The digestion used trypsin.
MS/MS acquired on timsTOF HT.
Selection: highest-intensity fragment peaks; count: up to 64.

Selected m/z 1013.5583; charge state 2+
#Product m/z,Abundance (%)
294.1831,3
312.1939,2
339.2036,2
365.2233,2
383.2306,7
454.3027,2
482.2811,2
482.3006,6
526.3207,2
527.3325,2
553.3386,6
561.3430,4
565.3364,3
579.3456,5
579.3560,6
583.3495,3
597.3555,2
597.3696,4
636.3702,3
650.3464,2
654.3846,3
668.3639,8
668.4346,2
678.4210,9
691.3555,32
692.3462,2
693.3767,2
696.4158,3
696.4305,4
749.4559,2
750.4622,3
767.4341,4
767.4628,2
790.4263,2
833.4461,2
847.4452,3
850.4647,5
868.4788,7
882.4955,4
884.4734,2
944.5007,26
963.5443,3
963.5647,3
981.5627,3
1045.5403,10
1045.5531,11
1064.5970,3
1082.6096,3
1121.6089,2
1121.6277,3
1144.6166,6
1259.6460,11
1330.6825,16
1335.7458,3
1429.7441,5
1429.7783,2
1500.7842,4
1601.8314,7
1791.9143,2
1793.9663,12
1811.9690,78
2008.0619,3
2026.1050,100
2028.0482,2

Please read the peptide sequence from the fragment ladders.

The precursor has m/z 1013.5583 and charge 2+, which gives a neutral mass of 2025.102 Da.

The y series goes from the C-terminus, and its starting value is water plus a proton (19.018):
y2 294.1831: +275.1653 = a gap that may be F + K (this step gives no order)
y ion 691.3555: +397.1724 = residues left unassigned
y ion 790.4263: +99.0708 = V
y ion 847.4452: +57.0189 = G
y ion 944.5007: +97.0555 = P
y ion 1045.5403: +101.0396 = T
y ion 1144.6166: +99.0763 = V
y ion 1259.6460: +115.0294 = D
y ion 1330.6825: +71.0365 = A
y ion 1429.7441: +99.0616 = V
y ion 1500.7842: +71.0401 = A
y ion 1601.8314: +101.0472 = T
y ion 1811.9690: +210.1376 = a gap that may be L/I + P (this step gives no order)
The gap from the last y ion to the whole peptide (MH+) is 214.14, which corresponds to a gap that may be L/I + T (this step gives no order)

The b ions, taken from the N-terminus, build up from a proton (1.007):
b ion 312.1939: +311.1866 = residues left unassigned
b ion 526.3207: +214.1268 = a gap that may be L/I + T (this step gives no order)
b ion 597.3555: +71.0348 = A
b ion 696.4305: +99.0750 = V
b ion 767.4628: +71.0323 = A
b ion 882.4955: +115.0327 = D
b ion 981.5627: +99.0672 = V
b ion 1082.6096: +101.0469 = T
b ion 1335.7458: +253.1362 = a gap that may be P + R (this step gives no order)

From b 312.1939, y 1811.9690 and the neutral mass: 97.05 = P
From b 312.1939, y 1601.8314 and the neutral mass: 113.09 = L/I

Combined: [214.14]PLTAVADVTPGV[397.1724][275.1653]. These steps give only the mass of each gap. L is written for L/I.

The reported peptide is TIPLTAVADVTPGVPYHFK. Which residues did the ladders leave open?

TI accounts for the 214.14 gap (calc. 214.132).
PYH accounts for the 397.1724 gap (calc. 397.175).
FK accounts for the 275.1653 gap (calc. 275.163).
Calculated mass 2025.094 Da; observed 2025.102 Da.

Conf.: confident, 99%
Marked peaks:
m/z 294.18: y2
m/z 312.19: b3
m/z 383.23: int(PLTA)
m/z 482.30: int(PLTAV)
m/z 526.32: b5
m/z 553.34: int(PLTAVA)
m/z 579.35: b6-H2O
m/z 597.36: b6
m/z 668.43: a7
m/z 678.42: b7-H2O
m/z 691.36: y5
m/z 696.43: b7
m/z 749.46: b8-H2O
m/z 767.46: b8
m/z 790.43: y6
m/z 847.45: y7
m/z 882.50: b9
m/z 944.50: y8
m/z 963.54: b10-H2O
m/z 981.56: b10
m/z 1045.54: y9
m/z 1064.60: b11-H2O
m/z 1082.61: b11
m/z 1144.62: y10
m/z 1259.65: y11
m/z 1330.68: y12
m/z 1335.75: b14
m/z 1429.74: y13
m/z 1500.78: y14
m/z 1601.83: y15
m/z 1793.97: y17-H2O
m/z 1811.97: y17
m/z 2026.11: precursor